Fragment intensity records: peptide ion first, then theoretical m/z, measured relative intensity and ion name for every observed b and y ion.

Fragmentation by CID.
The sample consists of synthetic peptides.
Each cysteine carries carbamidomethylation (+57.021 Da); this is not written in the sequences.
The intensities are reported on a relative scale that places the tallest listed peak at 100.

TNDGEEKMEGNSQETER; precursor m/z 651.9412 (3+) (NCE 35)
203.108 : 1 (y3++)
216.098 : 8 (b2+)
267.630 : 1 (y4++)
304.162 : 2 (y2+)
331.125 : 7 (b3+)
375.175 : 3 (y6++)
388.146 : 1 (b4+)
405.209 : 10 (y3+)
432.196 : 2 (y7++)
453.187 : 1 (b8++)
460.707 : 3 (y8++)
517.189 : 8 (b5+)
517.708 : 8 (b9++)
525.228 : 2 (y9++)
534.252 : 19 (y4+)
546.219 : 2 (b10++)
590.749 : 2 (y10++)
603.241 : 5 (b11++)
646.231 : 2 (b6+)
654.796 : 1 (y11++)
662.310 : 13 (y5+)
710.786 : 10 (b13++)
719.317 : 18 (y12++)
749.342 : 15 (y6+)
774.326 : 3 (b7+)
775.307 : 8 (b14++)
783.839 : 6 (y13++)
812.349 : 47 (y14++)
825.831 : 1 (b15++)
863.385 : 4 (y7+)
869.863 : 100 (y15++)
890.352 : 2 (b16++)
905.367 : 3 (b8+)
920.407 : 10 (y8+)
926.884 : 6 (y16++)
1034.410 : 5 (b9+)
1049.449 : 2 (y9+)
1091.431 : 2 (b10+)
1180.490 : 1 (y10+)
1205.474 : 2 (b11+)
1292.506 : 1 (b12+)
1308.585 : 1 (y11+)
1549.607 : 1 (b14+)
1566.670 : 1 (y13+)

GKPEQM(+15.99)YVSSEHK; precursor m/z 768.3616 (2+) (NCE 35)
284.172 : 3 (y2+)
412.219 : 1 (b4+)
413.214 : 1 (y3+)
498.726 : 1 (y8++)
500.246 : 1 (y4+)
540.278 : 1 (b5+)
562.756 : 2 (y9++)
587.278 : 7 (y5+)
627.277 : 1 (y10++)
675.803 : 100 (y11++)
686.347 : 4 (y6+)
687.313 : 2 (b6+)
695.309 : 14 (b12++)
739.851 : 1 (y12++)
849.410 : 3 (y7+)
850.376 : 2 (b7+)
949.445 : 3 (b8+)
996.445 : 2 (y8+)
1036.477 : 1 (b9+)
1123.509 : 1 (b10+)
1124.504 : 3 (y9+)
1252.551 : 7 (b11+)
1253.547 : 5 (y10+)
1350.599 : 4 (y11+)
1389.610 : 1 (b12+)

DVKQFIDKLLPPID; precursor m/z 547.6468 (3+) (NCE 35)
215.103 : 1 (b2+)
247.129 : 1 (y2+)
309.666 : 1 (b5++)
344.182 : 1 (y3+)
366.208 : 1 (b6++)
398.252 : 1 (y7++)
423.721 : 1 (b7++)
441.234 : 32 (y4+)
471.256 : 1 (b4+)
487.769 : 1 (b8++)
512.308 : 1 (y9++)
554.318 : 1 (y5+)
600.853 : 100 (b10++)
618.325 : 1 (b5+)
649.379 : 7 (b11++)
649.871 : 6 (y11++)
667.403 : 1 (y6+)
697.906 : 4 (b12++)
713.919 : 1 (y12++)
731.409 : 1 (b6+)
754.448 : 16 (b13++)
795.497 : 1 (y7+)
846.436 : 1 (b7+)
910.524 : 1 (y8+)
974.531 : 1 (b8+)
1087.615 : 1 (b9+)
1200.699 : 1 (b10+)